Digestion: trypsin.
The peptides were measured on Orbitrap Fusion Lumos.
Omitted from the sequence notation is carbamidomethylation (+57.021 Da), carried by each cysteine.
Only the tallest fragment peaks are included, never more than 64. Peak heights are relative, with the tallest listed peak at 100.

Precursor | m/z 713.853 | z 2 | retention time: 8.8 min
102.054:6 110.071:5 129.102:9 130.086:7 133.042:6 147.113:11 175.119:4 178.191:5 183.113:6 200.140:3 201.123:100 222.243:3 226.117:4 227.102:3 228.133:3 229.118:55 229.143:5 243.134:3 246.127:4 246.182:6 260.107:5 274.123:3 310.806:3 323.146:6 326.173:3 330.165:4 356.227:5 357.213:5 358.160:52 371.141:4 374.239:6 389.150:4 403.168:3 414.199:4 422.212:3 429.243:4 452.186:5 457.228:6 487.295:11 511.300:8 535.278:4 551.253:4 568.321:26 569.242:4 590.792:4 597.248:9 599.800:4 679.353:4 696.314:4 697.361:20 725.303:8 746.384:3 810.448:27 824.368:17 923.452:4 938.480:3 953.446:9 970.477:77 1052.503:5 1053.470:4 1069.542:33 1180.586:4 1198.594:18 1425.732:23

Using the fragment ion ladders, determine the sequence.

The uncharged mass of the precursor at m/z 713.853 (2+) is 1425.691 Da.

Beginning at water plus a proton (19.018), read the y ions from the C-terminus:
y1 147.113: +128.095 = K
y2 246.182: +99.069 = V
y3 374.239: +128.057 = Q
y4 511.300: +137.061 = H
y5 568.321: +57.021 = G
y6 697.361: +129.040 = E
y7 810.448: +113.087 = L/I
y8 970.477: +160.029 = C(+57.02)
y9 1069.542: +99.065 = V
y10 1198.594: +129.052 = E
What is left from the last y ion to MH+: 228.10 = a gap consistent with D + L/I, or E + V, or M + P, or N + N

b ladder from the N-terminus, baseline proton = 1.007:
b2 229.118: +228.111 = a gap consistent with D + L/I, or E + V, or M + P
b3 358.160: +129.042 = E
b4 457.228: +99.068 = V
b(n) 1053.470: +596.242 = a gap (residues unknown)
From the final b ion to the full peptide (MH+, water subtracted): 355.22 = a gap (residues unknown)

From these steps alone: [gap 228.111]EVCLEGHQVK. Mass does not tell L from I, so L stands for either.

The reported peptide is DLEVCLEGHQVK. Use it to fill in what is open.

228.111 = DL (calculated 228.111)
Calculated mass 1425.692 Da; observed 1425.691 Da.

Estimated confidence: 99%
Explained peaks:
102.05  E immonium
110.07  H immonium
129.10  y1-H2O
130.09  y1-NH3
133.04  C(cam) immonium
147.11  y1
200.14  int QV-CO
201.12  a2
228.13  int QV
229.12  b2
243.13  int LE
246.13  int CL-CO
246.18  y2
260.11  int VC
274.12  int CL
323.15  int GHQ
330.17  a3
356.23  y3-H2O
357.21  y3-NH3
358.16  b3
371.14  int EVC-H2O
374.24  y3
389.15  int EVC
403.17  int CLE
422.21  int GHQV
452.19  int EGHQ
457.23  b4
511.30  y4
535.28  y9^2
568.32  y5
590.79  y10-H2O^2
599.80  y10^2
679.35  y6-H2O
697.36  y6
810.45  y7
953.45  y8-NH3
970.48  y8
1053.47  b9
1069.54  y9
1180.59  y10-H2O
1198.59  y10